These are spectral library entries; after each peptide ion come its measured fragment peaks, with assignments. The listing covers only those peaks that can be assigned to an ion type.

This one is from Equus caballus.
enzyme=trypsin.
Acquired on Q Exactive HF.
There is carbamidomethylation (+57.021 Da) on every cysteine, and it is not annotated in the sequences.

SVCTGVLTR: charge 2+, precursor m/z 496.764
133.043; 27 [C(cam) immonium]
158.093; 3 [y1-NH3+]
159.113; 100 [a2+]
175.119; 13 [y1+]
187.108; 14 [b2+]
215.139; 2 [int(LT)]
234.091; 8 [int(CT-CO)]
258.145; 4 [int(TGV)]
259.140; 6 [y2-NH3+]
262.086; 5 [int(CT)]
276.168; 6 [y2+]
301.098; 2 [int(CTG-H2O)]
319.108; 5 [int(CTG)]
372.225; 5 [y3-NH3+]
389.252; 13 [y3+]
418.177; 4 [int(VCTG)]
488.321; 6 [y4+]
545.342; 37 [y5+]
628.378; 1 [y6-H2O+]
646.390; 36 [y6+]
788.410; 4 [y7-H2O+]
789.396; 3 [y7-NH3+]
806.421; 63 [y7+]
Probability: 0.99

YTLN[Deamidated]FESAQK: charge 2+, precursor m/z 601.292
130.087; 7 [y1-NH3+]
136.076; 100 [Y immonium]
147.113; 9 [y1+]
159.077; 5 [int(SA)]
200.103; 4 [int(AQ)]
201.123; 9 [int(LN[Deamidated]-CO)]
229.119; 5 [int(LN[Deamidated])]
235.109; 7 [int(N[Deamidated]F-CO)]
237.124; 53 [a2+]
247.108; 26 [b2-H2O+]
257.161; 9 [y2-H2O+]
258.145; 16 [y2-NH3+]
263.104; 7 [int(N[Deamidated]F)]
265.118; 20 [b2+]
275.172; 12 [y2+]
277.119; 10 [int(FE)]
330.168; 5 [int(TLN[Deamidated])]
346.210; 9 [y3+]
392.146; 4 [int(N[Deamidated]FE)]
433.241; 24 [y4+]
562.285; 7 [y5+]
709.354; 19 [y6+]
824.379; 23 [y7+]
937.463; 17 [y8+]
1038.515; 10 [y9+]
Probability: 0.99